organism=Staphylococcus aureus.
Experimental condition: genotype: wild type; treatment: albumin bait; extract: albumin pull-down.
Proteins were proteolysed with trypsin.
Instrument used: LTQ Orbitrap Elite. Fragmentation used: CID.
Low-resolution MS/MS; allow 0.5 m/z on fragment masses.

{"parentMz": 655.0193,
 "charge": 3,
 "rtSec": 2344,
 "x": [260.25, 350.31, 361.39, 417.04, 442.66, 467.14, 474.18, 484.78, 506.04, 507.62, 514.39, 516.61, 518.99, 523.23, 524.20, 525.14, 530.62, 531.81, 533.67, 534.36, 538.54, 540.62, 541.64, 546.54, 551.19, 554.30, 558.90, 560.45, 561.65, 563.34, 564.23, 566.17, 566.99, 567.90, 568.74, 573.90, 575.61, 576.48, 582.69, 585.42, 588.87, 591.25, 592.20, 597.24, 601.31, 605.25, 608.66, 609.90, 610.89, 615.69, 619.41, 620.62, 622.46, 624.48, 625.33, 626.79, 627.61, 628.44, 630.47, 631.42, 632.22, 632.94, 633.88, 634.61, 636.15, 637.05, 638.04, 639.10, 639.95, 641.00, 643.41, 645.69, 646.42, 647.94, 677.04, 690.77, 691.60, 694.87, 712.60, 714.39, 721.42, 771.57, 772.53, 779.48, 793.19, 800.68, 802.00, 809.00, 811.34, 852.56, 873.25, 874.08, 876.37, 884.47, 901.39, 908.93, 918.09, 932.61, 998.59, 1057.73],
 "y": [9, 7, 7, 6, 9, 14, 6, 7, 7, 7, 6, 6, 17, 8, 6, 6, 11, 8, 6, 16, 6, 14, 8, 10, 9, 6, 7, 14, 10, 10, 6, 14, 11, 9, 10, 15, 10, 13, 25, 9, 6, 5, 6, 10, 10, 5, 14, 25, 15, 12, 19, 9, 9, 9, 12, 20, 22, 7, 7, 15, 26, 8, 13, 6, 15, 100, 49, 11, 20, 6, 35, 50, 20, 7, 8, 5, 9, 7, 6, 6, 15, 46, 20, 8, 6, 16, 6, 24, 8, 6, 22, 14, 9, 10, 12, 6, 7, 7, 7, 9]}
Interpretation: AFKNDKIDFIWSHTLK
Probability correct: 0.99
Formula: C93H139N23O24
Calculated mass: 1962.0363 Da
Mass error: -0.1 ppm
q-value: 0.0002
Protein's organism: Staphylococcus aureus
Precursor neutral mass: 1962.036 Da
Residues the ladder does not order: A1-F2, N4-K6, S12-H13
Fragment matches: 260.25 is y2; 361.39 is y3; 467.14 is b8++; 540.62 is b9++; 573.90 is y9++; 585.42 is y5; 630.47 is y10++; 771.57 is y6; 772.53 is y6 iso1; 802.00 is b13++; 809.00 is y13++; 852.56 is b14++; 873.25 is y14++; 884.47 is y7; 908.93 is b15++; 932.61 is b8